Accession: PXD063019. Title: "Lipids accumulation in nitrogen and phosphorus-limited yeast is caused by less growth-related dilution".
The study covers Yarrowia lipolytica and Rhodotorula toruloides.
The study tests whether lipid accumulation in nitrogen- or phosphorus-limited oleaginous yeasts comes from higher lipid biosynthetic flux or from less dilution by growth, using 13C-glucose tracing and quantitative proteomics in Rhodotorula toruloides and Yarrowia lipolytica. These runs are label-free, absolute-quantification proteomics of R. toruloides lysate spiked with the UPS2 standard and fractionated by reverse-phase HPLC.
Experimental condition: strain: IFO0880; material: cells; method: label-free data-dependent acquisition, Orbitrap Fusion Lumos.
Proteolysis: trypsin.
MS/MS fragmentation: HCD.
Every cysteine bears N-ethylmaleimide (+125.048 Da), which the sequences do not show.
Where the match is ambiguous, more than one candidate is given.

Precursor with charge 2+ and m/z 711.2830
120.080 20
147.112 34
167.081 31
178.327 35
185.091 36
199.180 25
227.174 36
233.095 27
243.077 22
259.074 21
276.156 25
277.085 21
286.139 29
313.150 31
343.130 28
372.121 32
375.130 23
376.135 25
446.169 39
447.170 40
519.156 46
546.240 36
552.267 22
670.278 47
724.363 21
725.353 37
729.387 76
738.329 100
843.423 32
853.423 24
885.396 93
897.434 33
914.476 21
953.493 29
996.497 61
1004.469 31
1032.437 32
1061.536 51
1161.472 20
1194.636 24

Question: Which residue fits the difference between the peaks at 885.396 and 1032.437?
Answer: The spacing comes out at 147.041. That corresponds to methionine (M) with oxidation, residue mass 147.035.

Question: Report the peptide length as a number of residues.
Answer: Number of residues: 11.

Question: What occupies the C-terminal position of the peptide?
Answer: K (lysine).

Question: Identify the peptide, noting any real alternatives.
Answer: EMEM(ox)FGEEFEK
Reliability: very strong, 99%

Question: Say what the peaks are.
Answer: 120.080 is F immonium, 147.112 is y1, 233.095 is a2, 243.077 is b2-H2O, 276.156 is y2, 372.121 is b3-H2O, 519.156 is b4-H2O, 552.267 is y4, 738.329 is y6, 885.396 is y7, 1032.437 is y8, 1161.472 is y9

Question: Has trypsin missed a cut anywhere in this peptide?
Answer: There are none.

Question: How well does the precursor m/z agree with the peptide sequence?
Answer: Calc. m/z 711.2836, error -0.9 ppm.

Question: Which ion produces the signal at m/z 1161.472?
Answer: Ion: y9. m/z: 1161.472. Corresponds to the last 9 residues (EMFGEEFEK), charge 1+.

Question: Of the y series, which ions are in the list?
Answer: y1, y2, y4, y6, y7, y8 and y9.